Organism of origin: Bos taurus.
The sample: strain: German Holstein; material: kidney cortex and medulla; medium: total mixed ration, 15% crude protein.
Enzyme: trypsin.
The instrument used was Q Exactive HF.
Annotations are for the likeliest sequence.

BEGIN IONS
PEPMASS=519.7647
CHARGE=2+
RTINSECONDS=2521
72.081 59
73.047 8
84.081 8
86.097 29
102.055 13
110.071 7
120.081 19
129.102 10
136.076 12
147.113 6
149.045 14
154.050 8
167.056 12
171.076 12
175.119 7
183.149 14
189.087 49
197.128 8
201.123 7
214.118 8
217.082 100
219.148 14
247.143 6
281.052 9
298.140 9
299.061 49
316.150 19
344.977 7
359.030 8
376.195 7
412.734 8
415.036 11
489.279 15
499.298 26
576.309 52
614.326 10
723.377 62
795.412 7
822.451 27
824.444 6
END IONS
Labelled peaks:
y1 +R 175.12
y3 +NS 376.20
y4 +I 489.28
y5 +S 576.31
y6 +F 723.38
y7 +V 822.45
b2 +SE 217.08
b3 +V 316.15
b3-H2O 298.14
a2 189.09
int(SI) 201.12
int(VF-CO) 219.15
int(VF) 247.14
immonium V 72.08
immonium L/I 86.10
immonium E 102.06
immonium F 120.08
Leading candidate: SEVFSINSR [0.99]
Modifications: none
Formula: C44H71N13O16
Monoisotopic mass: 1037.5142 Da
Precursor mass error: +0.6 ppm
From protein: Cubilin (CUBN, F1MKV7)
Protein positions: 3374-3382
Protein's organism: Bos taurus
Precursor neutral mass: 1037.515 Da